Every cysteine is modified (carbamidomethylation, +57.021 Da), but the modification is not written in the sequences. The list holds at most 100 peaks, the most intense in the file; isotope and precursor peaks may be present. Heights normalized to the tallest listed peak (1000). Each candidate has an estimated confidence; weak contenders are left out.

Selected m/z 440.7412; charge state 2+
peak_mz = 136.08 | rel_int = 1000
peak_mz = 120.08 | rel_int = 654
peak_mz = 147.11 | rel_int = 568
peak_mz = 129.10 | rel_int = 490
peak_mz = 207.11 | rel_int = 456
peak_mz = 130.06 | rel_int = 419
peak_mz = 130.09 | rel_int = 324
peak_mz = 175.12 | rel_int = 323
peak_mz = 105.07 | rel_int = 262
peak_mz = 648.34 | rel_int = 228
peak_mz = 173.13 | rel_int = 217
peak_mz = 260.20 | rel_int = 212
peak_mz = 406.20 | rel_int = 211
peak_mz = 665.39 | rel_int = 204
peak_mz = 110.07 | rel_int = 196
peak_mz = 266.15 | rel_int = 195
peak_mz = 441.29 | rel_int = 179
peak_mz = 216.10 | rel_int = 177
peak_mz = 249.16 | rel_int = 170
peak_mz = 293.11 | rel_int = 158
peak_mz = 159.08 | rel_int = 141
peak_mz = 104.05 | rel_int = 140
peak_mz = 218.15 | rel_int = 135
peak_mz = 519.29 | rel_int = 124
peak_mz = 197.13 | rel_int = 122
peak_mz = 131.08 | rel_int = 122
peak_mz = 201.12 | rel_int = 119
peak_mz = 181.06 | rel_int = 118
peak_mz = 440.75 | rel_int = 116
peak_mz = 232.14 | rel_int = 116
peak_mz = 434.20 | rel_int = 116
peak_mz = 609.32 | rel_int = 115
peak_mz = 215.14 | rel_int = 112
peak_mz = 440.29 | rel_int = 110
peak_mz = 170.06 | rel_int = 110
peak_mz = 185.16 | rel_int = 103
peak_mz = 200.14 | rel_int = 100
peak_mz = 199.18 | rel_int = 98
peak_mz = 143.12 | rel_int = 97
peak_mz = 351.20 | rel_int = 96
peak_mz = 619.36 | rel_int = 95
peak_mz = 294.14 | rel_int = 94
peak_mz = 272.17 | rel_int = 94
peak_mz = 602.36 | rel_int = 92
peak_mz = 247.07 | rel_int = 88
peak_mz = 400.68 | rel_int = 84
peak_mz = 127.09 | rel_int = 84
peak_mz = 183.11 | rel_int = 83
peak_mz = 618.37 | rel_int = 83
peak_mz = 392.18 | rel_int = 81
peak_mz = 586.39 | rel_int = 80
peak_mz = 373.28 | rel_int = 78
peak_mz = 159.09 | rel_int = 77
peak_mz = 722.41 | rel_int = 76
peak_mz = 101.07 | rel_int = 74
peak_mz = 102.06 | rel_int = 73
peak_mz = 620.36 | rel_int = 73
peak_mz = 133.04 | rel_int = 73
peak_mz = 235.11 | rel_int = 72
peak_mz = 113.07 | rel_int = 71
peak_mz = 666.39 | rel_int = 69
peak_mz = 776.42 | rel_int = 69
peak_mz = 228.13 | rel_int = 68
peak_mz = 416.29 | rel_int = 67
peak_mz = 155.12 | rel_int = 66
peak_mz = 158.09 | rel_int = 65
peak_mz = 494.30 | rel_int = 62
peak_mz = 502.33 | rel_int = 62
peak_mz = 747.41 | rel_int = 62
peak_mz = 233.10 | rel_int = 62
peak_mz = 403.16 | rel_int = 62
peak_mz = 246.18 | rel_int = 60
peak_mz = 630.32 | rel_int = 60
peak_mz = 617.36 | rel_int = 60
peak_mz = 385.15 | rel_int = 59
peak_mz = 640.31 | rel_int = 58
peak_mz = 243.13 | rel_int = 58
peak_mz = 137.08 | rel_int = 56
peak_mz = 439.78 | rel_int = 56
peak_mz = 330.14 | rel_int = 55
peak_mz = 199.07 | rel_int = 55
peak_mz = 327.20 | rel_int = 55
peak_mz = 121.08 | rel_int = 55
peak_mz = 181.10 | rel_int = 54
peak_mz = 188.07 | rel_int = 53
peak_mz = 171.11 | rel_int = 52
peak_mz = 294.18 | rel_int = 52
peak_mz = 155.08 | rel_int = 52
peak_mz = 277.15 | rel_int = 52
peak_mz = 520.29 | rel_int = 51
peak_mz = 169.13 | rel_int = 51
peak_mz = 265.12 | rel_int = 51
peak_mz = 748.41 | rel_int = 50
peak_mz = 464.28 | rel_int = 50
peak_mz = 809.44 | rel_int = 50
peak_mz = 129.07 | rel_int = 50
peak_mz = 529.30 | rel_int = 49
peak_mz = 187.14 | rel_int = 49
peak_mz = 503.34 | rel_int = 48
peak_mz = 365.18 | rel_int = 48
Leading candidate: ASLDYIAK (secure, 99%)
Mods: none
Precursor error: -2.7 ppm
Matched intensity: 27%
Backbone bonds with an ion: 6 of 7
Observed mass: 879.468 Da
Order not shown by the fragments: Y5-I6
Annotation:
147.11  y1+
218.15  y2+
494.30  y4+
609.32  y5+
722.41  y6+
809.44  y7+
159.08  b2+
129.10  y1-H2O+
130.09  y1-NH3+
200.14  y2-H2O+
201.12  y2-NH3+
131.08  a2+
392.18  int. LDY
136.08  imm Y
137.08  imm Y isotope

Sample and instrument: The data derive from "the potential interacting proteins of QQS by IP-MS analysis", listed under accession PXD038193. Sample origin: Arabidopsis thaliana. The sample: material: anthers; time: flower stage 12-15; genotype: wild type; extract: anti-FLAG immunoprecipitation. Enzyme: trypsin. Peptides were fragmented with HCD and the spectra were recorded on LTQ.